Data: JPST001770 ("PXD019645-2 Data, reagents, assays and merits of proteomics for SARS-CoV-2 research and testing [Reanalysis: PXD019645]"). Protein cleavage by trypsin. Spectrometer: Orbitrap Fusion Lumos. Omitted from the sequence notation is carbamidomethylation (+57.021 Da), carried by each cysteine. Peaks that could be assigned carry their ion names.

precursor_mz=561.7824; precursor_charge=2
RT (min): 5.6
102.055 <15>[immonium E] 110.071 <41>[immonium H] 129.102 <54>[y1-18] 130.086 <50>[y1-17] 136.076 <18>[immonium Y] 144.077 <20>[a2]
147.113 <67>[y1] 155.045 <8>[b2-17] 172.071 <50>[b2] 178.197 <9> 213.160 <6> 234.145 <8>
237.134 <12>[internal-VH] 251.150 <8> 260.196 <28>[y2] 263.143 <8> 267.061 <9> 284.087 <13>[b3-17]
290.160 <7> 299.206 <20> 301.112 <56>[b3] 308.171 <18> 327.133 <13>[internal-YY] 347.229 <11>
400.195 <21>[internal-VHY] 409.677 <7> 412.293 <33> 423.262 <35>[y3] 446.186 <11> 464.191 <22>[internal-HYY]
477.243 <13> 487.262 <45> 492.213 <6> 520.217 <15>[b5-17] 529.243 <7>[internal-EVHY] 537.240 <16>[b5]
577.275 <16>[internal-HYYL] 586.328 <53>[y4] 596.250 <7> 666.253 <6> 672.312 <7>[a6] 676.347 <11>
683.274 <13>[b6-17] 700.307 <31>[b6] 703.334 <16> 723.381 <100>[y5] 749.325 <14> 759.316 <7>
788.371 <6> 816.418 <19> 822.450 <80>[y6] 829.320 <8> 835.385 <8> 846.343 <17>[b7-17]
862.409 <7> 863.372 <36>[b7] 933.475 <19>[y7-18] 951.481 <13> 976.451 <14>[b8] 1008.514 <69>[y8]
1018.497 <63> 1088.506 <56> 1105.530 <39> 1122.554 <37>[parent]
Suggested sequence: NGEVHYYLK
Chance of being right: 0.99
PTMs: none; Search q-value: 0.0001; Neutral mass: 1121.550 Da